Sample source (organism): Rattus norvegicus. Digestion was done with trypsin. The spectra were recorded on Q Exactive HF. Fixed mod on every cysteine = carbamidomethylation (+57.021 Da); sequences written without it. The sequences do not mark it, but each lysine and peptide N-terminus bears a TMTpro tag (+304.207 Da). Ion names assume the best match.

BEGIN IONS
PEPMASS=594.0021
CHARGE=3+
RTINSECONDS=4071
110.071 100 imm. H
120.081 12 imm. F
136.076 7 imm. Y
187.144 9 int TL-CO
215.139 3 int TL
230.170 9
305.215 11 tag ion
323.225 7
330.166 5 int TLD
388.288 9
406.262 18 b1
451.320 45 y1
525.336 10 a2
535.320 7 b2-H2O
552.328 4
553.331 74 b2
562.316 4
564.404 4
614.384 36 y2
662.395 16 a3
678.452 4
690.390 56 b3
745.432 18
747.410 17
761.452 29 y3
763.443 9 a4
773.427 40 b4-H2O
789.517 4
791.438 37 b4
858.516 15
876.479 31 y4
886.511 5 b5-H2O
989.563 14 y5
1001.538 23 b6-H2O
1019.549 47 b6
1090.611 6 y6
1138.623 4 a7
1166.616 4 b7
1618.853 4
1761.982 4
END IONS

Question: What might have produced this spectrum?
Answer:
#1 TFHTLDFYK: 0.99

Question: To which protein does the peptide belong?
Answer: Large ribosomal subunit protein mL38 (Mrpl38, Q5PQN9), residues 297 to 305.

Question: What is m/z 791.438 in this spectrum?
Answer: The peak at m/z 791.438 is the ion b4, which here means the first 4 residues (TFHT), charge 1+.

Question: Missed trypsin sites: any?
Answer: No missed sites.